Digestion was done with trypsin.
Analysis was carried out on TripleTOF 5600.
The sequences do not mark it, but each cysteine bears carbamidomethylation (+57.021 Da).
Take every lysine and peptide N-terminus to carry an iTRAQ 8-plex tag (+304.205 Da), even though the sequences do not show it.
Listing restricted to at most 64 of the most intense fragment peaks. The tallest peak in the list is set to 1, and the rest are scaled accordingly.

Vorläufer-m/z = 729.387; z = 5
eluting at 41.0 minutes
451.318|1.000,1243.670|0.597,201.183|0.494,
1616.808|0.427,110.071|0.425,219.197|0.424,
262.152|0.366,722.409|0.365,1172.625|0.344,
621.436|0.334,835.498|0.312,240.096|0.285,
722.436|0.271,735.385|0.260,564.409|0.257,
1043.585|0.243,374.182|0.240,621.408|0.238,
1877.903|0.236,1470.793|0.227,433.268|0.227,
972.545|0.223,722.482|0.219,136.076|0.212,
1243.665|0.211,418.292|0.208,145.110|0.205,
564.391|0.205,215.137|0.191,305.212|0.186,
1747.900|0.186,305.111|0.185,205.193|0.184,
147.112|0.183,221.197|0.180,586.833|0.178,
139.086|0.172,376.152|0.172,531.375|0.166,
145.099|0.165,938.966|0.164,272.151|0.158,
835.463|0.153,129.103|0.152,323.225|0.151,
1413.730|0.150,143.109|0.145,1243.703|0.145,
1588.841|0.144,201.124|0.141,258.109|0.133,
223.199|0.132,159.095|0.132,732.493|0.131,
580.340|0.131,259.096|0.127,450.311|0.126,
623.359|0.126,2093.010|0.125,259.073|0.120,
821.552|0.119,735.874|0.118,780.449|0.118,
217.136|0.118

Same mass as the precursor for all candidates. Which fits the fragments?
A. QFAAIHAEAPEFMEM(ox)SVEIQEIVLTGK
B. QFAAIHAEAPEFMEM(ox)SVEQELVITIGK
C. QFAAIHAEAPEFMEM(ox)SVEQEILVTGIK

Selected: C, QFAAIHAEAPEFMEM(ox)SVEQEILVTGIK.

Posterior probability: 90%
Other contenders: QFAAIHAEAPEFM(ox)EMSVEQEILVTGIK (prob. 10%)
Fragment ions (first sequence): 110.071 [immonium H], 201.124 [int. VT], 240.096 [int. EQ-H2O], 258.109 [int. EQ], 305.212 [tag ion], 433.268 [b1], 451.318 [y1], 564.409 [y2], 580.340 [b2], 586.833 [b8++], 621.436 [y3], 722.409 [b4], 722.482 [y4], 735.385 [b11++], 821.552 [y5], 835.498 [b5], 938.966 [b14++], 972.545 [b6], 1043.585 [b7], 1172.625 [b8], 1243.670 [b9], 1588.841 [a12], 1616.808 [b12], 1747.900 [b13], 2093.010 [b16-H2O]